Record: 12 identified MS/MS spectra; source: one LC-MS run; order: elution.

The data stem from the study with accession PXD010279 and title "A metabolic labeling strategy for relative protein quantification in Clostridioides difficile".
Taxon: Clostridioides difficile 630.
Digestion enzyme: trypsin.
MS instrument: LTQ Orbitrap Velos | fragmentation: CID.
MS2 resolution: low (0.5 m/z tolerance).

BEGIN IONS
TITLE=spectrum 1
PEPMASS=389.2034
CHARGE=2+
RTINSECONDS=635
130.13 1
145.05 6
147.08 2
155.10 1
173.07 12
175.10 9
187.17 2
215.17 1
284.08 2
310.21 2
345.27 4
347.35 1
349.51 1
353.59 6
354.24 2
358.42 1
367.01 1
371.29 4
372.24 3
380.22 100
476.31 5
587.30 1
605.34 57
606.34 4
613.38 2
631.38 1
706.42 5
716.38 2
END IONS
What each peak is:
ion	m/z
y1	147.08
y4	476.31
y5	605.34
y6	706.42
y6++	353.59
b2	173.07
b3-H2O	284.08
a2	145.05
precursor-H2O++	380.22
y5 13C	606.34
Ranked matches: {"ATEETVK": 0.99}
Modified residues: none
Calculated monoisotopic mass: 776.3916 Da
Precursor mass error: +0.8 ppm
Backbone bonds with an ion: 4 of 6
Protein: Coenzyme F420:L-glutamate ligase-like domain-containing protein (CD630_19530, Q187R2)
Organism: Clostridioides difficile
Residues the ladder does not order: E4-V6

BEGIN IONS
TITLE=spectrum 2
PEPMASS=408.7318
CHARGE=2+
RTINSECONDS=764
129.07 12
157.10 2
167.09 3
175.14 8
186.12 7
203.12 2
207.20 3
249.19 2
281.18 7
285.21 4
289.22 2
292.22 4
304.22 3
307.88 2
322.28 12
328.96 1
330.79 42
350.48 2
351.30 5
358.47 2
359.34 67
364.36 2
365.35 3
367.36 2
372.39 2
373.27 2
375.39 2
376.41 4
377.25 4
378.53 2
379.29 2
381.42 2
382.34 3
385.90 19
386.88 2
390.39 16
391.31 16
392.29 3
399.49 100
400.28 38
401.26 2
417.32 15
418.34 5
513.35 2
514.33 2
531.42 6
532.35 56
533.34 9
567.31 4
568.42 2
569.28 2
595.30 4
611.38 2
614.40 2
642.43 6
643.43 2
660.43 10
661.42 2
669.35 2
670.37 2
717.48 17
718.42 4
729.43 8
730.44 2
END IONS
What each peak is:
ion	m/z
y1	175.14
y2	304.22
y3	417.32
y4	532.35
y5	660.43
y5++	330.79
y6	717.48
y6++	359.34
b3	285.21
b5	513.35
b4-H2O	382.34
a2	129.07
precursor-H2O++	399.49
y3 13C	418.34
y4 13C	533.34
y5 13C	661.42
y6 13C	718.42
Ranked matches: {"VGKDIER": 0.99}
Modified residues: none
Calculated monoisotopic mass: 815.4501 Da
Precursor mass error: -1.3 ppm
Backbone bonds with an ion: 6 of 6
Protein: UPF0210 protein CD630_26260 (CD630_26260, Q182V9)
Organism: Clostridioides difficile
Residues the ladder does not order: none

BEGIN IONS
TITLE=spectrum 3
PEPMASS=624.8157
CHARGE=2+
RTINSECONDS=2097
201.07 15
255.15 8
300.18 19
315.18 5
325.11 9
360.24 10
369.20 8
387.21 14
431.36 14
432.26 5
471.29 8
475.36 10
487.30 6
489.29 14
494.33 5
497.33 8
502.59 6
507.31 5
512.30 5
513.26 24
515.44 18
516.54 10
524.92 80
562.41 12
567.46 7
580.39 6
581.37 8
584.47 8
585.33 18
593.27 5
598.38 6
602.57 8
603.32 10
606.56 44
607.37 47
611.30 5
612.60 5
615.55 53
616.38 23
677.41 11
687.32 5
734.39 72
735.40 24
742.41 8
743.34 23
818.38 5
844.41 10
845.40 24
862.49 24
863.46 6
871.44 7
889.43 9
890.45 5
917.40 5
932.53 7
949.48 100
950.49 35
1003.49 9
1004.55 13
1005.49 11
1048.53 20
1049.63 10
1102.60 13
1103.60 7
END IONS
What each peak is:
ion	m/z
y3	360.24
y4	431.36
y5	562.41
y6	677.41
y7	734.39
y8	862.49
y9	949.48
y9++	475.36
y10	1048.53
y10++	524.92
y11++	581.37
b2	201.07
b3	300.18
b4	387.21
b5	515.44
b7	687.32
b8	818.38
b9	889.43
b10	1003.49
b11	1102.60
y8-H2O	844.41
y8-NH3	845.40
y9-NH3	932.53
b4-H2O	369.20
b5-H2O	497.33
b9-H2O	871.44
a5	487.30
precursor-H2O++	615.55
y4 13C	432.26
y7 13C	735.40
y8 13C	863.46
b9 13C	890.45
y9 13C	950.49
y10 13C	1049.63
b11 13C	1103.60
Ranked matches: {"SLVSQGDMANVK": 0.99}
Modified residues: none
Calculated monoisotopic mass: 1247.6180 Da
Precursor mass error: -0.9 ppm
Backbone bonds with an ion: 11 of 11
Protein: Riboflavin biosynthesis protein (ribC, Q18BI2)
Organism: Clostridioides difficile
Residues the ladder does not order: none

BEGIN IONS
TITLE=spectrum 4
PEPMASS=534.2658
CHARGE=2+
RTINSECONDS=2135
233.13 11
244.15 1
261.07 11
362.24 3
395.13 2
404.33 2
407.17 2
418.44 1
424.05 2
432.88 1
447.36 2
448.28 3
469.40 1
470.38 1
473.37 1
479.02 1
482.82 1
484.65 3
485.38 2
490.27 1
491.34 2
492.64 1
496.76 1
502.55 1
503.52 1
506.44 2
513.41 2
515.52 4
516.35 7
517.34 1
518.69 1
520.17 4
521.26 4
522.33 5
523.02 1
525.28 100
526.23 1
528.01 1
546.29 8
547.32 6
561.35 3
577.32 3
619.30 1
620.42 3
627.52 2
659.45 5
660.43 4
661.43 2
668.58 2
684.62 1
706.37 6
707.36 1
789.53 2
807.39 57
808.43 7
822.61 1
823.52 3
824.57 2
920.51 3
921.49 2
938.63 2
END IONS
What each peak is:
ion	m/z
y4	448.28
y5	577.32
y6	706.37
y7	807.39
y7++	404.33
y8	920.51
b2	261.07
b3	362.24
b5	620.42
a2	233.13
precursor-H2O++	525.28
y7 13C	808.43
Ranked matches: {"FLTEESVDK": 0.99}
Modified residues: none
Calculated monoisotopic mass: 1066.5183 Da
Precursor mass error: -1.1 ppm
Backbone bonds with an ion: 5 of 8
Protein: DUF917 domain-containing protein (CD630_17170, Q186S6)
Organism: Clostridioides difficile
Residues the ladder does not order: S6-K9

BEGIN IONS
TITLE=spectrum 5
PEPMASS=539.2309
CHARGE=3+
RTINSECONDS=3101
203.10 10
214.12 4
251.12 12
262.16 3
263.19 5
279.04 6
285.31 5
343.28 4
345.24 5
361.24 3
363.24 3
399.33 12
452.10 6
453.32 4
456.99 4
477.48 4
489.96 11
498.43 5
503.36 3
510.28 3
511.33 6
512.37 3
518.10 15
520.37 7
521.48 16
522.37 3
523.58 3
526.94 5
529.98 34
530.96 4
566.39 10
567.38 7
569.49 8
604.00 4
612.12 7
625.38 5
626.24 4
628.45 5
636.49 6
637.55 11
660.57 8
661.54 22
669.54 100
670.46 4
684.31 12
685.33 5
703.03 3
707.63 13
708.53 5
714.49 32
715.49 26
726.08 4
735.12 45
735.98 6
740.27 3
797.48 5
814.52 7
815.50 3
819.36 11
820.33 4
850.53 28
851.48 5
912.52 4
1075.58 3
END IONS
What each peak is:
ion	m/z
y2	262.16
y3	361.24
y4	498.43
y5	569.49
y6	684.31
y7	797.48
y7++	399.33
y8	912.52
y8++	456.99
y9	1075.58
y11++	669.54
y12++	735.12
b2	279.04
b6	819.36
b10++	628.45
y11-H2O++	660.57
a2	251.12
y6 13C	685.33
b6 13C	820.33
Ranked matches: {"FMDM(ox)YDLDAHVDK": 0.98}
Modified residues: oxidation on M4
Calculated monoisotopic mass: 1614.6694 Da
Precursor mass error: +0.9 ppm
Backbone bonds with an ion: 10 of 12
Protein: Aminotransferase (CD630_36640, Q181R8)
Organism: Clostridioides difficile
Residues the ladder does not order: D3-M4, D12-K13

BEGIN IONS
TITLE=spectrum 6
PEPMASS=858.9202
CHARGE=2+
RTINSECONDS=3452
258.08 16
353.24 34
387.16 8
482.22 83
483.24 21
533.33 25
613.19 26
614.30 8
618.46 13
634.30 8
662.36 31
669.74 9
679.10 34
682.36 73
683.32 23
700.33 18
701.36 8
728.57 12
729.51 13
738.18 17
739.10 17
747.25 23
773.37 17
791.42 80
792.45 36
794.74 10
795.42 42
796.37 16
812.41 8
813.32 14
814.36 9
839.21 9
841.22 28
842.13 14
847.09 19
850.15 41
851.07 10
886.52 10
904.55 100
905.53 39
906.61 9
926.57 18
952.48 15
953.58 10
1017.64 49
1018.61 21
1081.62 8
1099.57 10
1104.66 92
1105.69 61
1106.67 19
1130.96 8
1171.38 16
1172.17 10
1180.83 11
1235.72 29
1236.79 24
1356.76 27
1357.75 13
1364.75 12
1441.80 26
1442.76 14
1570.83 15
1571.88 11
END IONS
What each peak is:
ion	m/z
y4	533.33
y5	662.36
y6	791.42
y7	904.55
y8	1017.64
y9	1104.66
y10	1235.72
y10++	618.46
y11	1364.75
b3	353.24
b4	482.22
b5	613.19
b6	700.33
b7	813.32
b8	926.57
b12	1441.80
b13	1570.83
y3-H2O	387.16
y6-H2O	773.37
y7-H2O	886.52
b6-H2O	682.36
b7-H2O	795.42
precursor-H2O++	850.15
b4 13C	483.24
b5 13C	614.30
b6 13C	701.36
y6 13C	792.45
b7 13C	814.36
y7 13C	905.53
y8 13C	1018.61
y9 13C	1105.69
y10 13C	1236.79
b12 13C	1442.76
b13 13C	1571.88
Ranked matches: {"(pyro)-QIQEMSIIEEKEEK": 0.99}
Modified residues: cyclisation to pyroglutamate on the N-terminus
Calculated monoisotopic mass: 1715.8288 Da
Precursor mass error: -1.7 ppm
Backbone bonds with an ion: 10 of 13
Protein: ABC-type transport system, ATP-binding protein (CD630_01700, Q18CQ9)
Organism: Clostridioides difficile
Residues the ladder does not order: Q1-Q3, K11-E12

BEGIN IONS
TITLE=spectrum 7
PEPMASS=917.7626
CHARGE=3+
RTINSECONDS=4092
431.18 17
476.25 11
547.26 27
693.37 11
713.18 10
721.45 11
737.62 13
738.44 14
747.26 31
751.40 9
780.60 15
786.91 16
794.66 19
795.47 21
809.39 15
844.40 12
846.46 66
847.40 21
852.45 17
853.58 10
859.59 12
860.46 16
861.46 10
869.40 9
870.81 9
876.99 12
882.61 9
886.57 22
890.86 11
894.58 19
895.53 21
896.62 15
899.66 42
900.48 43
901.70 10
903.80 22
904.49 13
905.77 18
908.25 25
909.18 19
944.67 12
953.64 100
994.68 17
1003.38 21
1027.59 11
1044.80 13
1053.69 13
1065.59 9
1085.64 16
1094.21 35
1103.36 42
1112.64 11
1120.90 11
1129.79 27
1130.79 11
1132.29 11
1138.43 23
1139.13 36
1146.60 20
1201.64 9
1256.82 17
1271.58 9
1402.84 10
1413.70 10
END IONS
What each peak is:
ion	m/z
y4	476.25
y5	547.26
y7	747.26
y8	846.46
y11	1146.60
b6	721.45
b15++	903.80
b16++	953.64
b18++	1053.69
b19++	1103.36
b20++	1138.43
b16-H2O++	944.67
b19-H2O++	1094.21
y8 13C	847.40
Ranked matches: {"DYVDDLKTYNNTYSNVVTVAGEDR": 0.90}
Modified residues: none
Calculated monoisotopic mass: 2750.2671 Da
Precursor mass error: -0.4 ppm
Backbone bonds with an ion: 8 of 23
Protein: Precursor of the S-layer proteins (slpA, Q183M8)
Organism: Clostridioides difficile
Residues the ladder does not order: D1-L6, K7-Y13, S14-N15, G21-R24

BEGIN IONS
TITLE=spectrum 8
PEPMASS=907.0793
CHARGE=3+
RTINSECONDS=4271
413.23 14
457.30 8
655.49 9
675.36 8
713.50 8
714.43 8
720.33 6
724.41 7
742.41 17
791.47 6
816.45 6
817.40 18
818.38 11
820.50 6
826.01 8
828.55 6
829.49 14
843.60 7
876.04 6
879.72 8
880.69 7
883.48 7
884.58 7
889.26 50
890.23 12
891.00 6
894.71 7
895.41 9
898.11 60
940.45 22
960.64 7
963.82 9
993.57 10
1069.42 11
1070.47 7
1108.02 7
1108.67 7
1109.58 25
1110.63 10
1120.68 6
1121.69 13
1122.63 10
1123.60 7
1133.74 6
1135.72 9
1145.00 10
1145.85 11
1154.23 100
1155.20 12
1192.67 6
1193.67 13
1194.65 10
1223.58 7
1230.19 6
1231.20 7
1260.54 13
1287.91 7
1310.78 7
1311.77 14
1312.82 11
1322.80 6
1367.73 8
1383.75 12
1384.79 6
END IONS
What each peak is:
ion	m/z
y6	720.33
y7	883.48
y8	940.45
y9	1069.42
y13++	742.41
y20++	1154.23
y22++	1260.54
b4	413.23
b10	1135.72
b15++	826.01
b22++	1230.19
y20-H2O++	1145.00
y9 13C	1070.47
Ranked matches: {"SILVPEADFYTEEGVEGYDQDTNK": 0.90}
Modified residues: none
Calculated monoisotopic mass: 2718.2185 Da
Precursor mass error: -0.9 ppm
Backbone bonds with an ion: 9 of 23
Protein: ABC-type transport system, oligopeptide-family solute-binding protein (appA, Q183A6)
Organism: Clostridioides difficile
Residues the ladder does not order: S1-I2, L3-V4, P5-Y10, E12-V15, D19-T22, N23-K24

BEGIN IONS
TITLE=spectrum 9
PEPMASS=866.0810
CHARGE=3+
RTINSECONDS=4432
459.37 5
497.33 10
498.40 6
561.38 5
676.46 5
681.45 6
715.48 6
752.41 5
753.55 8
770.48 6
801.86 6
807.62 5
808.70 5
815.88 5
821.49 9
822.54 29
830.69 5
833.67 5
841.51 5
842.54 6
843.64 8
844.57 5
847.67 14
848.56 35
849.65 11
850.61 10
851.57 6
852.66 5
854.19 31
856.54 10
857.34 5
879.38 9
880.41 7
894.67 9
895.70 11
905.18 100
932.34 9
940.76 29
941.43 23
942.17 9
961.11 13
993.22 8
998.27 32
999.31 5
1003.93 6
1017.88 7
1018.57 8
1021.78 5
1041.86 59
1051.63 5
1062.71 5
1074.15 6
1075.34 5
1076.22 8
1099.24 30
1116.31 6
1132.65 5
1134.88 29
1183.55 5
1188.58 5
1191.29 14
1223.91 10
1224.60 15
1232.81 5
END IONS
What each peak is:
ion	m/z
y15++	856.54
y16++	905.18
y17++	998.27
y18++	1041.86
y19++	1099.24
y20++	1134.88
y21++	1191.29
b5-H2O	497.33
Ranked matches: {"QSIADSWPNSLDSSSAVKEWNFK": 0.90}
Modified residues: none
Calculated monoisotopic mass: 2595.2241 Da
Precursor mass error: -1.1 ppm
Backbone bonds with an ion: 7 of 22
Protein: L-threonine 3-dehydrogenase (CD630_17920, Q187A2)
Organism: Clostridioides difficile
Residues the ladder does not order: Q1-S2, N9-K23

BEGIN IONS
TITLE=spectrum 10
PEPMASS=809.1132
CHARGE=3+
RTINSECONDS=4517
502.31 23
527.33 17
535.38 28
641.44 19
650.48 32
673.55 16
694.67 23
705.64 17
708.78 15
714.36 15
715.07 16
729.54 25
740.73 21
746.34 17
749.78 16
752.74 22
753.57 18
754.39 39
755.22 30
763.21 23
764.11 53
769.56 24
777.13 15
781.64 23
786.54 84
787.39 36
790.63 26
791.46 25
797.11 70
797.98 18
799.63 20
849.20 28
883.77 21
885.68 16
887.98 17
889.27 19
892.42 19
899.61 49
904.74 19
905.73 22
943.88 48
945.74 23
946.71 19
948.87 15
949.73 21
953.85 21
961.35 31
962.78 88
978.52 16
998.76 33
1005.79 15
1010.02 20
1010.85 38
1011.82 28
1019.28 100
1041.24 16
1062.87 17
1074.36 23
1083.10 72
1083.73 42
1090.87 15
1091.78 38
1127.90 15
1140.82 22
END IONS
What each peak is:
ion	m/z
y4	502.31
y6	729.54
y7	786.54
y8	899.61
y9	998.76
b6	673.55
b13++	714.36
b14++	764.11
b16++	849.20
b18++	962.78
b19++	1019.28
b20++	1083.10
y7 13C	787.39
Ranked matches: {"KQDITSPTEVQSLVIGNIIQNK": 0.90}
Modified residues: none
Calculated monoisotopic mass: 2424.3224 Da
Precursor mass error: -1.9 ppm
Backbone bonds with an ion: 8 of 21
Protein: ATP-dependent RNA helicase (CD630_21060, Q188H5)
Organism: Clostridioides difficile
Residues the ladder does not order: K1-S6, P7-L13, N17-I18, N21-K22

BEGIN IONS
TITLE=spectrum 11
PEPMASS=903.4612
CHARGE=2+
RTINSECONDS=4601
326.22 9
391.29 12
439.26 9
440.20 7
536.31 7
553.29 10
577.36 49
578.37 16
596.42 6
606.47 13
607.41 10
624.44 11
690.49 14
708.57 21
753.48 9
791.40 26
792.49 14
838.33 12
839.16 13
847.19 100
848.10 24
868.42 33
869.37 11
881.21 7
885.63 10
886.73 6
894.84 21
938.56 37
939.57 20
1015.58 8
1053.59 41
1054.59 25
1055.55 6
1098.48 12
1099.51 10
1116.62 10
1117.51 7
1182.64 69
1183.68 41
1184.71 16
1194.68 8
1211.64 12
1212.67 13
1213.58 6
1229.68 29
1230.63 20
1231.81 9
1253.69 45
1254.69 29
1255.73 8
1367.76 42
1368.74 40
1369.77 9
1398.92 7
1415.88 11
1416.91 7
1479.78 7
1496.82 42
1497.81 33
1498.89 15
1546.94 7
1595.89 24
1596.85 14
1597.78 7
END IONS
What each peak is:
ion	m/z
y3	391.29
y4	577.36
y5	690.49
y6	791.40
y7	938.56
y8	1053.59
y9	1182.64
y10	1253.69
y11	1367.76
y12	1496.82
y13	1595.89
y14++	847.19
b4	439.26
b5	553.29
b6	624.44
b7	753.48
b8	868.42
b9	1015.58
b10	1116.62
b11	1229.68
b12	1415.88
b13	1546.94
y12-NH3	1479.78
b5-NH3	536.31
b6-H2O	606.47
b10-H2O	1098.48
b11-H2O	1211.64
b11-NH3	1212.67
a6	596.42
precursor-H2O++	894.84
y4 13C	578.37
y6 13C	792.49
b8 13C	869.37
y7 13C	939.57
y8 13C	1054.59
b10 13C	1117.51
y9 13C	1183.68
b11-NH3 13C	1213.58
b11 13C	1230.63
y10 13C	1254.69
y11 13C	1368.74
b12 13C	1416.91
y12 13C	1497.81
y13 13C	1596.85
Ranked matches: {"LPVENAEDFTIWMLK": 0.99}
Modified residues: none
Calculated monoisotopic mass: 1804.9070 Da
Precursor mass error: +0.5 ppm
Backbone bonds with an ion: 13 of 14
Protein: Aminotransferase (aspB, Q18BK6)
Organism: Clostridioides difficile
Residues the ladder does not order: L14-K15

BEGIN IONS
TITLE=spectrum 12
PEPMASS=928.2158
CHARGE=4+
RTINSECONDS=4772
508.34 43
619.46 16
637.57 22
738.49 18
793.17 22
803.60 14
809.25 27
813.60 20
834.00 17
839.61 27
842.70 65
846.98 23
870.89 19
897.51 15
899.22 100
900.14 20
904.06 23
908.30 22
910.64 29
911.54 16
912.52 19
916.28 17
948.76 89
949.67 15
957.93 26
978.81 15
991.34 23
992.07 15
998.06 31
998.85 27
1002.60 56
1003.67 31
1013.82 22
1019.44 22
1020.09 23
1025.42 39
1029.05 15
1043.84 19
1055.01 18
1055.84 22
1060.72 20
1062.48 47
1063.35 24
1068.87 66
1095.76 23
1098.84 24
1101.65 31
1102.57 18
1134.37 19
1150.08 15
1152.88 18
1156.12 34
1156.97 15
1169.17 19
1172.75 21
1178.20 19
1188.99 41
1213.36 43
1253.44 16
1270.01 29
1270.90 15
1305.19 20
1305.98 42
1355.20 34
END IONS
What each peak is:
ion	m/z
y4	508.34
y5	637.57
y6	738.49
y7	839.61
y8	1002.60
y9	1101.65
y10	1172.75
b9	912.52
b15++	793.17
b16++	842.70
b17++	899.22
b18++	948.76
b19++	998.06
b20++	1055.84
b23++	1213.36
b24++	1270.01
b25++	1305.19
y5-H2O	619.46
a8	813.60
y8 13C	1003.67
y9 13C	1102.57
Ranked matches: {"VEGLIDTLAHYGADEVIVVDDEALAVYTTEPYTK": 0.90}
Modified residues: none
Calculated monoisotopic mass: 3708.8298 Da
Precursor mass error: +1.2 ppm
Backbone bonds with an ion: 15 of 33
Protein: Electron transfer flavoprotein subunit alpha (etfA3, Q18AQ5)
Organism: Clostridioides difficile
Residues the ladder does not order: V1-A9, H10-E15, D21-A23, P31-K34